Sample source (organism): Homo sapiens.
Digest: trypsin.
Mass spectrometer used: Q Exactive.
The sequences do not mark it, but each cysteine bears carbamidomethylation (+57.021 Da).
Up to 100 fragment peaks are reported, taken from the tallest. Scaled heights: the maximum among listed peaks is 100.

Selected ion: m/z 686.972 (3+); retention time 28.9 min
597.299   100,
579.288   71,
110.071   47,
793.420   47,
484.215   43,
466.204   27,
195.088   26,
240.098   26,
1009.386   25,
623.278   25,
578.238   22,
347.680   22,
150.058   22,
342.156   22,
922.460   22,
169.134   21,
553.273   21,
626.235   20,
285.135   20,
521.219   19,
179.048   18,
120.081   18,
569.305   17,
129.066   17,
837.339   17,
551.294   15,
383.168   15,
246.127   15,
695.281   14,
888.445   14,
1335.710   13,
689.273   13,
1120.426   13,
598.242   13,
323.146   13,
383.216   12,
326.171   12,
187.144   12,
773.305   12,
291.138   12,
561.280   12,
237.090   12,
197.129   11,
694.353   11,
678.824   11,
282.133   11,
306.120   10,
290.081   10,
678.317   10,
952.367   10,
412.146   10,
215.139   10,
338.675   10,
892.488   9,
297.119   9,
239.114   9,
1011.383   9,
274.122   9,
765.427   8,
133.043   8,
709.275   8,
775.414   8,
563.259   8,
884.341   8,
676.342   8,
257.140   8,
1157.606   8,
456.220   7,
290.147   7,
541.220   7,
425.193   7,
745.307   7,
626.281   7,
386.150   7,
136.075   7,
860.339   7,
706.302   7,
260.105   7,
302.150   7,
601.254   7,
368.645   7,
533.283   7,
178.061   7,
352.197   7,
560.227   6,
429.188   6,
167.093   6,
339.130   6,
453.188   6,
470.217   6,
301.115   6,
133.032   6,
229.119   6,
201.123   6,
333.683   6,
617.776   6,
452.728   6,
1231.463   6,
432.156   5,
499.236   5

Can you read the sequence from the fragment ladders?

With a charge of 3+, the precursor at m/z 686.972 amounts to 2057.894 Da as a neutral molecule.

y ions in order from the C-terminus, measured from water plus a proton (19.018):
y1 150.058: +131.040 = M
y2 237.090: +87.032 = S
y4 521.219: +284.129 = tentatively F + H, order unknown
y5 578.238: +57.019 = G
y6 706.302: +128.064 = Q
y7 837.339: +131.037 = M
y8 952.367: +115.028 = D
y9 1009.386: +57.019 = G
Going from the last y ion to the whole peptide (MH+): 1049.52 = a stretch that the mass alone does not identify

b series from the N-terminal end, starting value H+ (1.007):
b(n) 383.168: +382.161 = a stretch that the mass alone does not identify
b(n) 484.215: +101.047 = T
b(n) 597.299: +113.084 = L/I
b(n) 694.353: +97.054 = P
b(n) 793.420: +99.067 = V
b(n) 922.460: +129.040 = E

Between the cleavages of b 922.460 and y 1009.386, by the precursor mass: 128.06 = Q

What the steps support is {382.161}TLPVEQGDMQG{284.129}SM; they leave the rest open. Read L as L or I.

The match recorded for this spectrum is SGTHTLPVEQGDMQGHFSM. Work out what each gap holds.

382.161 Da is SGTH, whose residues add up to 382.160.
284.129 Da is HF, whose residues add up to 284.127.
The peptide's calculated mass is 2057.894 Da.

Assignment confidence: secure
Ion assignments:
Imm-H	110.071
Imm-F	120.081
y_1	150.058
int. GH-CO	167.093
int. PV-CO	169.134
int. TL-CO	187.144
int. GH	195.088
int. PV	197.129
int. VE-CO	201.123
int. TL	215.139
int. VE	229.119
y_2	237.090
int. TH	239.114
int. HF-CO	257.140
int. MQ	260.105
int. HF	285.135
b_6-H2O++	290.147
int. QGD	301.115
int. QGH	323.146
int. PVE	326.171
b_7-H2O++	338.675
int. GHF	342.156
b_7++	347.680
int. HTL	352.197
b_4	383.168
int. GHFS	429.188
int. QGDM	432.156
b_9-H2O++	452.728
a_5	456.220
b_5-H2O	466.204
int. QGHF	470.217
b_5	484.215
y_4	521.219
y_5-H2O	560.227
a_6	569.305
y_5	578.238
b_6-H2O	579.288
b_6	597.299
int. PVEQGD	626.281
b_7-H2O	676.342
y_6-NH3	689.273
b_7	694.353
y_6	706.302
a_8	765.427
b_8-H2O	775.414
b_8	793.420
y_7	837.339
b_9	922.460
y_8	952.367
y_9	1009.386
y_10-NH3	1120.426